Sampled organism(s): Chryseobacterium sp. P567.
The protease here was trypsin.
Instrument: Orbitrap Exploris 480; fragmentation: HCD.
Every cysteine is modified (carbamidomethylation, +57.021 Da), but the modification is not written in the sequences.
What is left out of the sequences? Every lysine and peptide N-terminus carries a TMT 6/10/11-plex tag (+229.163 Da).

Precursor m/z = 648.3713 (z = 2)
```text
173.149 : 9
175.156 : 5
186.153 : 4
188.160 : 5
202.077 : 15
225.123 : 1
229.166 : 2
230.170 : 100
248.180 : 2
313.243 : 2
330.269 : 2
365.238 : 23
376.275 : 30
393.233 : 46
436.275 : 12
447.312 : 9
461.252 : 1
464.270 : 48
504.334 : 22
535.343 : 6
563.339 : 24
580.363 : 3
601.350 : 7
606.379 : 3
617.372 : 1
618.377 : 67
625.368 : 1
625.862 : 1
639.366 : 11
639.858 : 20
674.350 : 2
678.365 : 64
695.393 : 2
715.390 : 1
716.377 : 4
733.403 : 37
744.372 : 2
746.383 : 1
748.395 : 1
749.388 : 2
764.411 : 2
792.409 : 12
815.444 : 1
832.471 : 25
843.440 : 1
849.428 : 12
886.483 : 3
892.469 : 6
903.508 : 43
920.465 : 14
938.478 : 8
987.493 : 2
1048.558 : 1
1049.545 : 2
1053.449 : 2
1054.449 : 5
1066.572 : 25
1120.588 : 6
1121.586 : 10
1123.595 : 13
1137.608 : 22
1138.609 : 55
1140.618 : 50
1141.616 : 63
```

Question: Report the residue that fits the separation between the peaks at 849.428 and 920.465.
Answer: Gap of 71.037 observed, consistent with residue mass 71.037 for alanine (A).

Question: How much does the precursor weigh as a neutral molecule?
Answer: The neutral mass is 1294.728 Da, from (m/z − 1.00728) × 2.

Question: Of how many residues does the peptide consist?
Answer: It contains 8 residues.

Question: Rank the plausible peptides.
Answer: YAVDNGAK (confidence 99%)

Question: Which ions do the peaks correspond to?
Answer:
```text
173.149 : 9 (none)
175.156 : 5 (none)
186.153 : 4 (none)
188.160 : 5 (none)
202.077 : 15 (none)
225.123 : 1 (none)
229.166 : 2 (none)
230.170 : 100 (whole tag)
248.180 : 2 (none)
313.243 : 2 (none)
330.269 : 2 (none)
365.238 : 23 (a1)
376.275 : 30 (y1)
393.233 : 46 (b1)
436.275 : 12 (a2)
447.312 : 9 (y2)
461.252 : 1 (none)
464.270 : 48 (b2)
504.334 : 22 (y3)
535.343 : 6 (a3)
563.339 : 24 (b3)
580.363 : 3 (none)
601.350 : 7 (y4-NH3)
606.379 : 3 (none)
617.372 : 1 (none)
618.377 : 67 (y4)
625.368 : 1 (none)
625.862 : 1 (none)
639.366 : 11 (parent-H2O^2)
639.858 : 20 (parent-NH3^2)
674.350 : 2 (none)
678.365 : 64 (b4)
695.393 : 2 (none)
715.390 : 1 (y5-H2O)
716.377 : 4 (y5-NH3)
733.403 : 37 (y5)
744.372 : 2 (none)
746.383 : 1 (none)
748.395 : 1 (none)
749.388 : 2 (none)
764.411 : 2 (a5)
792.409 : 12 (b5)
815.444 : 1 (y6-NH3)
832.471 : 25 (y6)
843.440 : 1 (none)
849.428 : 12 (b6)
886.483 : 3 (y7-NH3)
892.469 : 6 (a7)
903.508 : 43 (y7)
920.465 : 14 (b7)
938.478 : 8 (none)
987.493 : 2 (none)
1048.558 : 1 (none)
1049.545 : 2 (none)
1053.449 : 2 (none)
1054.449 : 5 (none)
1066.572 : 25 (none)
1120.588 : 6 (none)
1121.586 : 10 (none)
1123.595 : 13 (none)
1137.608 : 22 (none)
1138.609 : 55 (none)
1140.618 : 50 (none)
1141.616 : 63 (none)
```

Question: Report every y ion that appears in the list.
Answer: y1, y2, y3, y4, y5, y6 and y7.

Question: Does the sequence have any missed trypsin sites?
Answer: None.